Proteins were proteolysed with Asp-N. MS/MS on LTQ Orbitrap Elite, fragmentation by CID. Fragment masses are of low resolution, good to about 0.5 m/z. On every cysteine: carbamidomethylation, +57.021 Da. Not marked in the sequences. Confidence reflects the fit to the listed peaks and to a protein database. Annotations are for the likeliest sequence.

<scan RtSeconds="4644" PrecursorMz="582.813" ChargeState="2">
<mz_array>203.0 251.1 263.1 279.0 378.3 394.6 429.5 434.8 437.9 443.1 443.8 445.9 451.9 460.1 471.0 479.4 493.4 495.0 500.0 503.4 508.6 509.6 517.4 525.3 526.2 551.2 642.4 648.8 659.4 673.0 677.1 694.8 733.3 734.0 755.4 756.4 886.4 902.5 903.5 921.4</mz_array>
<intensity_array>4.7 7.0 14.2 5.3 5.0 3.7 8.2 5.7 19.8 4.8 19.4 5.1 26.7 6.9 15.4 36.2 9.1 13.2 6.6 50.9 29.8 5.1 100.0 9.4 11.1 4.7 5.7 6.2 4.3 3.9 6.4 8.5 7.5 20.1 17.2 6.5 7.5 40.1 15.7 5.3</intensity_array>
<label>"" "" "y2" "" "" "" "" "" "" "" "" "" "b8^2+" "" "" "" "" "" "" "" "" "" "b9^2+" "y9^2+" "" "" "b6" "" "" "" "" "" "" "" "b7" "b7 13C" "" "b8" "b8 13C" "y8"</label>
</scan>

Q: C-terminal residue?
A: Leucine or isoleucine, i.e. L/I.

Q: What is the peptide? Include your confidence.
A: DKARGNLFMI (0.99)

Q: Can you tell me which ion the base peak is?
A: m/z 517.4, ion b9^2+, the first 9 residues (DKARGNLFM), charge 2+.

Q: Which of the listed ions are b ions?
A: b6, b7, b8 and b9.

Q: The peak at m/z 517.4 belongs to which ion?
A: Peak at m/z 517.4, assigned b9^2+: the first 9 residues (DKARGNLFM), charge 2+.